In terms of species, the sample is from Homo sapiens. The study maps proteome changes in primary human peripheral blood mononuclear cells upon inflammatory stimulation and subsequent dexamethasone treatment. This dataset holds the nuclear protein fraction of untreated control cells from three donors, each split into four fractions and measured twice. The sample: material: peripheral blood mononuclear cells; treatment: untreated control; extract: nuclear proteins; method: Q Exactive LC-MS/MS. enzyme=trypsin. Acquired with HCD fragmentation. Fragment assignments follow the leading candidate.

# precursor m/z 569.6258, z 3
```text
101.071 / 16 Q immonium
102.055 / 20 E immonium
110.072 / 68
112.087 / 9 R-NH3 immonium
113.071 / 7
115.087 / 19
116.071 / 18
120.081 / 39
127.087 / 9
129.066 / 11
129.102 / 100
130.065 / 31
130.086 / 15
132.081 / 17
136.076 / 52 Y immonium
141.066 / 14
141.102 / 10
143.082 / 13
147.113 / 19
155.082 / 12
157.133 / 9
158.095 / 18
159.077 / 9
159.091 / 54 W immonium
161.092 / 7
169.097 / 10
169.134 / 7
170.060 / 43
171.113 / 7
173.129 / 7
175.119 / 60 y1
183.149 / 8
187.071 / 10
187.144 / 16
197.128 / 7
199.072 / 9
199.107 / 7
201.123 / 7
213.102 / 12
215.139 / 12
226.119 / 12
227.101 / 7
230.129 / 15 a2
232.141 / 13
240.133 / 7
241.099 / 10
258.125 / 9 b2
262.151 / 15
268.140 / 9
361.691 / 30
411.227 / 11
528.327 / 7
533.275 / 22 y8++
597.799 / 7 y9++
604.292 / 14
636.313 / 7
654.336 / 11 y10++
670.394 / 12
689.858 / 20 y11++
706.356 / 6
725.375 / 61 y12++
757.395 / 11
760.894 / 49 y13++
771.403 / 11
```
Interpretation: WAAALEGYRKEQER
Estimated probability: 99%
Also possible: n/a
Error: +1.1 ppm | Matched intensity: 34% | Residues the ladder does not order: G7-E13